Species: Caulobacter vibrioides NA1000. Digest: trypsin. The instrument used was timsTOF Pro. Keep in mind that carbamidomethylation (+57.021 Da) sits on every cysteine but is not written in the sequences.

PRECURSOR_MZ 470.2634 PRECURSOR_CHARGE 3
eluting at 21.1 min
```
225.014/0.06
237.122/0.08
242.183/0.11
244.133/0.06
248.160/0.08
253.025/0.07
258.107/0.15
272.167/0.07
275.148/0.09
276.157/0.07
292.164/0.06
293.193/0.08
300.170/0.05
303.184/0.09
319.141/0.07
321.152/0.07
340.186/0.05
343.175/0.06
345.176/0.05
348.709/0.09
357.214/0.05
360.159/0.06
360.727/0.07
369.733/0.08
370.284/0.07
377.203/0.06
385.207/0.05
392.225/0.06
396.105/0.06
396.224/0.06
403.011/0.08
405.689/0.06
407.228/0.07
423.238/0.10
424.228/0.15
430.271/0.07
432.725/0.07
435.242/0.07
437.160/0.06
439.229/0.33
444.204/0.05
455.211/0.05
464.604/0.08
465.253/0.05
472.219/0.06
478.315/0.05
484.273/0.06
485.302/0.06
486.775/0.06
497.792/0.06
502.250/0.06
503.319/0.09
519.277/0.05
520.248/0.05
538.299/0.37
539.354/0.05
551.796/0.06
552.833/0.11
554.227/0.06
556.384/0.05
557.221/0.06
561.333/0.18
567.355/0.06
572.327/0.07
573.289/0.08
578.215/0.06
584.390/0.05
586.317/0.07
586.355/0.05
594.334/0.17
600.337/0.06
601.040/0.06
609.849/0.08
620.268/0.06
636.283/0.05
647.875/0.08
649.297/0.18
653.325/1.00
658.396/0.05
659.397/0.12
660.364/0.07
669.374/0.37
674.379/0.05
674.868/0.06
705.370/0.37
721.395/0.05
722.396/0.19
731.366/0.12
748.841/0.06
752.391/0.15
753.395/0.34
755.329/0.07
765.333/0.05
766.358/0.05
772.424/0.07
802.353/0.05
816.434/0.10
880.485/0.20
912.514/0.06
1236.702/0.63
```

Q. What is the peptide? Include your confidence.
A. ATDKLKVDVTYR
Confidence: 0.99

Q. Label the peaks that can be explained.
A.
* 439.229 = y3
* 538.299 = y4
* 653.325 = y5
* 752.391 = y6
* 880.485 = y7
* 561.333 = y9++
* 1236.702 = y10
* 669.374 = y11++
* 321.152 = y2-NH3
* 609.849 = y10-H2O++
* 660.364 = y11-H2O++
* 369.733 = b7-H2O++
* 345.176 = int. TDK
* 357.214 = int. DKL

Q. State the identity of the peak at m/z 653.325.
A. mz=653.325; ion=y5; description=the last 5 residues (DVTYR), charge 1+

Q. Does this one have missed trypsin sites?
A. 2, located after K4 and K6.

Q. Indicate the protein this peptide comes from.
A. Outer membrane protein (CCNA_03609, A0A0H3CCM9), residues 205 to 216.